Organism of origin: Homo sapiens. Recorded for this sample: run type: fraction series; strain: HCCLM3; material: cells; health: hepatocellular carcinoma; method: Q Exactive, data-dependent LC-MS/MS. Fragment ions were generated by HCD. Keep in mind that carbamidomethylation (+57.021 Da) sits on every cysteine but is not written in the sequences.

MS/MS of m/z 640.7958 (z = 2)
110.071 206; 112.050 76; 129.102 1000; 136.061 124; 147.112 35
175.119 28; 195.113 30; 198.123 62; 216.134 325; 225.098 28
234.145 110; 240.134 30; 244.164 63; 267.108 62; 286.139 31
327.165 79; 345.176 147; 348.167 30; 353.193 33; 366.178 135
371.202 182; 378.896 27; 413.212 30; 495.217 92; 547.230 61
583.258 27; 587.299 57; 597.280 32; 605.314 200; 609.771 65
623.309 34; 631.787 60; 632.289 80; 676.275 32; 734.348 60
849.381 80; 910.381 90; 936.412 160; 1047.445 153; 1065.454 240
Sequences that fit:
#1 SKESDEPHHSK, probability 99%
Molecular formula: C52H81N17O21
Calculated monoisotopic mass: 1279.5793 Da
Precursor mass error: -1.8 ppm
Intensity explained: 80%
Bonds covered: 9 of 10
Protein: Coiled-coil domain-containing protein 50 (CCDC50, Q8IVM0)
Position in protein: 249-259
Taxon: Homo sapiens
Order taken from the database: P7-H8
Peak identities:
- 110.07: immonium H
- 129.10: y1-H2O
- 147.11: y1
- 198.12: b2-H2O
- 216.13: b2
- 225.10: int HS
- 234.15: y2
- 327.17: b3-H2O
- 345.18: b3
- 353.19: y3-H2O
- 371.20: y3
- 547.23: b5
- 587.30: y5-H2O
- 597.28: y10++
- 605.31: y5
- 631.79: precursor-H2O++
- 632.29: precursor-H2O++ isotope
- 676.28: b6
- 734.35: y6
- 849.38: y7
- 910.38: b8
- 936.41: y8
- 1047.45: b9
- 1065.45: y9